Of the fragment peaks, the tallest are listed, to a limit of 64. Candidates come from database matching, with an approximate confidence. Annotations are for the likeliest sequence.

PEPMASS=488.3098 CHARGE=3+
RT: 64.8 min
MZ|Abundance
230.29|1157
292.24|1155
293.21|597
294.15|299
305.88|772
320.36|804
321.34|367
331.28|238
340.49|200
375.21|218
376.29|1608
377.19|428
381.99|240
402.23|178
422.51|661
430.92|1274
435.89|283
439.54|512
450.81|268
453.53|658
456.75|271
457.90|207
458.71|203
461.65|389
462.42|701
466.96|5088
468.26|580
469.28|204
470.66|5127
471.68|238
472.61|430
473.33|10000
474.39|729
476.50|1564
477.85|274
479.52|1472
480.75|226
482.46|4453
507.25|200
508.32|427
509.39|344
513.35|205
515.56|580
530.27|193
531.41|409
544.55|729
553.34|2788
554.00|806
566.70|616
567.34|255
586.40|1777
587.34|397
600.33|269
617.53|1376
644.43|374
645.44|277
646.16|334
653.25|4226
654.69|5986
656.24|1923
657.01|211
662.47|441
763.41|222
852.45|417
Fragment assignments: {"376.29": "y1", "531.41": "y7^2", "331.28": "b1", "402.23": "b2", "473.33": "b3", "586.40": "b4", "482.46": "precursor-H2O^3", "377.19": "y1 iso1", "474.39": "b3 iso1", "587.34": "b4 iso1"}
Best hit: [+229.1629]-TAALPTFRK[+229.1629]
Confidence: 0.99
Mods: a TMT 6/10/11-plex tag on the N-terminus and a TMT 6/10/11-plex tag on K9
Theoretical neutral mass: 1461.9073 Da
Matched intensity: 29%
Cleavages seen: 5 of 8
Stretches of unproven order: P5-R8

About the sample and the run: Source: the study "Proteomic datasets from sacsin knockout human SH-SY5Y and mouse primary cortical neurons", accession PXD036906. The sample was obtained from Mus musculus. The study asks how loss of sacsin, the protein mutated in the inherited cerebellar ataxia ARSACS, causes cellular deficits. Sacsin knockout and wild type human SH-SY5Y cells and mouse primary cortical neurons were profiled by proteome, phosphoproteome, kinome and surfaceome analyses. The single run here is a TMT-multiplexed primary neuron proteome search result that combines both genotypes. Enzyme: trypsin. Note that fragmentation was by CID. Fragments were measured at unit resolution, so match them within 0.5 m/z.